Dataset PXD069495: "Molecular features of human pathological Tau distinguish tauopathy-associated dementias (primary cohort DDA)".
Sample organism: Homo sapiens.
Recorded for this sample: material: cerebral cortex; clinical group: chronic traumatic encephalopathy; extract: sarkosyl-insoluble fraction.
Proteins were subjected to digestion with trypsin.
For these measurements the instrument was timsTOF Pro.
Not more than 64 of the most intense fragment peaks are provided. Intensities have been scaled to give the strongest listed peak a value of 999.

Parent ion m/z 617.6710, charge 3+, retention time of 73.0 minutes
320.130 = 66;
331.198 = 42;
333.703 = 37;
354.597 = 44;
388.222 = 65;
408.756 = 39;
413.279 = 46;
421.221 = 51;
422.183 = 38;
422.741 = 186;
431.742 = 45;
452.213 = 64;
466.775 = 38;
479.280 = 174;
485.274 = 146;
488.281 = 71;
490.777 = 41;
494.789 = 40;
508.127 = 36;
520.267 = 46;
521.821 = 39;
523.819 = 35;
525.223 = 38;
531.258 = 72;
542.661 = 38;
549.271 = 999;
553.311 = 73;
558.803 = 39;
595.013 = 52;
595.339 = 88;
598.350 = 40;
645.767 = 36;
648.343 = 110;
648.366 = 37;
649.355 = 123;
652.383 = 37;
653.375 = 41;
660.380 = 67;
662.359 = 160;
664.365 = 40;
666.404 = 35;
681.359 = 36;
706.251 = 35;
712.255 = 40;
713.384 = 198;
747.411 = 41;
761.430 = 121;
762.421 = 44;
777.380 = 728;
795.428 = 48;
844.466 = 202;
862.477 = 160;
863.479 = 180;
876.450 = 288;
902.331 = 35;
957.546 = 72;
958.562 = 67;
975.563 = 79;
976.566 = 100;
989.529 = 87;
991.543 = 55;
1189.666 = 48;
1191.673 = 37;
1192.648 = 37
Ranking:
1) SPHVLNLTLVDLPGM[Oxidation]TK | fair, 75%
2) SPHVLNLTLVDLP[Oxidation]GMTK | speculative, 20%
Too few site-determining ions to place the modification firmly.
From protein: Dynamin-1 (DNM1, Q05193)
Measured neutral mass: 1849.991 Da
Peak assignments (best match): {"452.21": "y4", "549.27": "y5", "662.36": "y6", "777.38": "y7", "876.45": "y8", "989.53": "y9", "421.22": "b4", "648.34": "b6", "761.43": "b7", "862.48": "b8", "431.74": "b8 2+", "975.56": "b9", "488.28": "b9 2+", "1189.67": "b11", "595.34": "b11 2+", "331.20": "y3-CH4SO", "485.27": "y5-CH4SO", "531.26": "y5-H2O", "713.38": "y7-CH4SO", "844.47": "b8-H2O", "422.74": "b8-H2O 2+", "957.55": "b9-H2O", "479.28": "b9-H2O 2+"}